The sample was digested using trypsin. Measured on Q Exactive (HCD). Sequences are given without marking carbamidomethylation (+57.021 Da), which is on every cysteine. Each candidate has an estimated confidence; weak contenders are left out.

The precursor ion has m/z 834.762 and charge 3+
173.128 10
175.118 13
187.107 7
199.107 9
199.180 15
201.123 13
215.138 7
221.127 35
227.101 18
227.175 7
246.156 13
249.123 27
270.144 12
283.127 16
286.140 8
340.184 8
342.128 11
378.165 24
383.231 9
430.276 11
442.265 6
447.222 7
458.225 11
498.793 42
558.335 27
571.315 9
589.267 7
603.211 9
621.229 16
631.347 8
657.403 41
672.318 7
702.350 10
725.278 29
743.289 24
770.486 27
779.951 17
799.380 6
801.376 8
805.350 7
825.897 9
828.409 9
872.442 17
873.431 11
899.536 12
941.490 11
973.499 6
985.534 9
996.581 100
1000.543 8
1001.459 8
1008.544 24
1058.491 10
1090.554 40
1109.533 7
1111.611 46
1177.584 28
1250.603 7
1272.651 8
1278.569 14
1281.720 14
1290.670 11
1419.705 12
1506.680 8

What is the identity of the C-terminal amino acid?
Arginine, R.

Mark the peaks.
175.118 [y(1)], 246.156 [y(2)], 430.276 [y(4)], 558.335 [y(5)], 657.403 [y(6)], 770.486 [y(7)], 899.536 [y(8)], 996.581 [y(9)], 498.793 [y(9)++], 1111.611 [y(10)], 1281.720 [y(12)], 872.442 [y(16)++], 201.123 [b(2)], 458.225 [b(5)], 571.315 [b(6)], 702.350 [b(7)], 1001.459 [b(10)], 1058.491 [b(11)], 1278.569 [b(13)], 1506.680 [b(15)], 173.128 [a(2)], 199.107 [internal PE-CO], 227.101 [internal PE], 286.140 [internal GID], 340.184 [internal PEI], 342.128 [internal DPE]

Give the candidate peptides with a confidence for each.
LSGEALMGNQGYGIDPEIVQAIAR, probability 0.99

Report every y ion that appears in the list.
y1, y2, y4, y5, y6, y7, y8, y9, y10, y12 and y16.

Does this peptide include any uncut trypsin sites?
It has none.